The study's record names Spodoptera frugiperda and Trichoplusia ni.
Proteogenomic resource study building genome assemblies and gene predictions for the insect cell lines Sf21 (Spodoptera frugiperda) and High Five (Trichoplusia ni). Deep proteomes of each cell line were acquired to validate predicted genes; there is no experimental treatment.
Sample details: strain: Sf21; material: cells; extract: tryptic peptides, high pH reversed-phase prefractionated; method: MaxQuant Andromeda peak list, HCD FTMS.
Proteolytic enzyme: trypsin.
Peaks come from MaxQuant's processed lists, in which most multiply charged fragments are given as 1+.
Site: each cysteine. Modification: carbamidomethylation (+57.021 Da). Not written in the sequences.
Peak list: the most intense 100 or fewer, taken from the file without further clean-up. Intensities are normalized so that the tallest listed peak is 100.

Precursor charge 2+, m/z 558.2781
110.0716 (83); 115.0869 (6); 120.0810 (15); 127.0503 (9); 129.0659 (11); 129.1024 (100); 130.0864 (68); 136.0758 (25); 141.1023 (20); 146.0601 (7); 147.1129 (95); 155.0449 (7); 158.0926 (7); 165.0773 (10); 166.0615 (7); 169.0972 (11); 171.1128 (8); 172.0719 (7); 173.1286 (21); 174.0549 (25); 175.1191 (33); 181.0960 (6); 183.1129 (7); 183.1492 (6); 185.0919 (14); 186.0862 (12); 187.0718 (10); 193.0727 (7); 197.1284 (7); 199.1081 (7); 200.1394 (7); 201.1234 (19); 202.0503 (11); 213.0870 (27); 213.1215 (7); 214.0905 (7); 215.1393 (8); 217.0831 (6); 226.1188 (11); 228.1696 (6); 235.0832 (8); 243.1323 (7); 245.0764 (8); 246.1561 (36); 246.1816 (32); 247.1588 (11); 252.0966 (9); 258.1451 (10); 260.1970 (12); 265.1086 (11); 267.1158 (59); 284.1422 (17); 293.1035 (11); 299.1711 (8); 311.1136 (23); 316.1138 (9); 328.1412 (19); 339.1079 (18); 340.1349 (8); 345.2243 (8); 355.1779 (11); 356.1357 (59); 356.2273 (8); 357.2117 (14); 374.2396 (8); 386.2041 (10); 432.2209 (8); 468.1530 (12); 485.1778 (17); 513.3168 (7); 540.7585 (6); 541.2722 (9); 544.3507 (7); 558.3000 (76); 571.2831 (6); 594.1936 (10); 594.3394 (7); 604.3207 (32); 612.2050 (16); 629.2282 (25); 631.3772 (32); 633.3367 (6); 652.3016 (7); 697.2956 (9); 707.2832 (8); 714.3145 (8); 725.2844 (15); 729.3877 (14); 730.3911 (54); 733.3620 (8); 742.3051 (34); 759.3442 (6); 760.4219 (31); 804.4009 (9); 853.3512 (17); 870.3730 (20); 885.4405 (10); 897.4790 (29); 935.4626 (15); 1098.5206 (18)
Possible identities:
#1 W[+31.9898]HESGLQVK (high)
Precursor error: +0.8 ppm; Intensity explained: 39%; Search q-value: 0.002; From protein: Eukaryotic translation initiation factor 4 gamma 3 isoform X1 (LOC118281452, A0A9R0DKE6); Protein positions: 1638-1646; Organism: Spodoptera frugiperda; Neutral mass: 1114.542 Da
Ion assignments: 129.1024 = y1-H2O, 147.1129 = y1, 110.0716 = immonium H, 130.0864 = y1-NH3, 356.1357 = b2, 246.1816 = y2, 631.3772 = y6, 760.4219 = y7, 897.4790 = y8, 629.2282 = b5, 870.3730 = b7, 328.1412 = a2, 485.1778 = b3, 853.3512 = b7-NH3, 357.2117 = y3-NH3, 386.2041 = internal SGLQ, 258.1451 = internal SGL, 299.1711 = internal GLQ, 374.2396 = y3, 356.2273 = y3-H2O, 544.3507 = y5, 228.1696 = y2-H2O